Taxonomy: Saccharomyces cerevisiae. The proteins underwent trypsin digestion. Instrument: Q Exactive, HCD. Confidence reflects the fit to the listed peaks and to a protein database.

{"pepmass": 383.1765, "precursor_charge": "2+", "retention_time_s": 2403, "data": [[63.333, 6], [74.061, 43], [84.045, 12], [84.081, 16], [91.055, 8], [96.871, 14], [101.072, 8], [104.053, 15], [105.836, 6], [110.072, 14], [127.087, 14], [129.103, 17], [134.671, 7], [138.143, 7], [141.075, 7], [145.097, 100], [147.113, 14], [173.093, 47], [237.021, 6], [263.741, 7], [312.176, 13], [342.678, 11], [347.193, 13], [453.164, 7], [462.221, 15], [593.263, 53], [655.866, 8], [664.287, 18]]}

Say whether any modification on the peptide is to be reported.
None.

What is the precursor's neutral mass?
That works out to 764.338 Da: (m/z − 1.00728) × 2.

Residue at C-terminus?
K (lysine).

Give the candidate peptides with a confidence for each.
TAMDAEK
Chance of being right: 0.99
Could also be: none in contention

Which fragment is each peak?
74.061 a1; 84.045 imm. E-H2O; 84.081 imm. K-NH3; 104.053 imm. M; 129.103 y1-H2O; 145.097 a2; 147.113 y1; 173.093 b2; 347.193 y3; 462.221 y4; 593.263 y5; 664.287 y6

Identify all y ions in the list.
y1, y3, y4, y5 and y6.

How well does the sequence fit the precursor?
Theory gives m/z 383.1760; the error is then +1.3 ppm.